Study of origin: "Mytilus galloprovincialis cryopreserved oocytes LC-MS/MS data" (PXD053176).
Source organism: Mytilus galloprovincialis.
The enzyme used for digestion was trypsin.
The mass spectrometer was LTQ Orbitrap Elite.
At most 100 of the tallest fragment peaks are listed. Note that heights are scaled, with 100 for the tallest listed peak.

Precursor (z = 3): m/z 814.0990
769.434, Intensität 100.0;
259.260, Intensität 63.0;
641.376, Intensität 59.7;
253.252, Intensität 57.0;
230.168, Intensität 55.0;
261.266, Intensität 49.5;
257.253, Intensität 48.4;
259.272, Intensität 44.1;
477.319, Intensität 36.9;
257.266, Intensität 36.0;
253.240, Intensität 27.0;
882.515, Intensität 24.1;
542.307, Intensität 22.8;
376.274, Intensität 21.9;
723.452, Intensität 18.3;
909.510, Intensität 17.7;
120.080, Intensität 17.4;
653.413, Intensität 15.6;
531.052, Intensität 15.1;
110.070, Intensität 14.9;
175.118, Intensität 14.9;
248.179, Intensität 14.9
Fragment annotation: 120.08 (F immonium), 230.17 (tag ion), 376.27 (y1), 477.32 (y2), 542.31 (b4), 641.38 (b5), 723.45 (y4), 769.43 (b6), 882.52 (b7), 909.51 (y6)
First choice: [TMT6plex]-PSGAVQINSMMSVDAFVTK[TMT6plex] [90%]
Formula: C101[13C]8H180N24[15N]2O32S2; Theoretical neutral mass: 2439.2907 Da; Bond coverage: 8 of 18; Order not fixed by the main ion series: P1-A4, N8-V13, D14-A15, F16-V17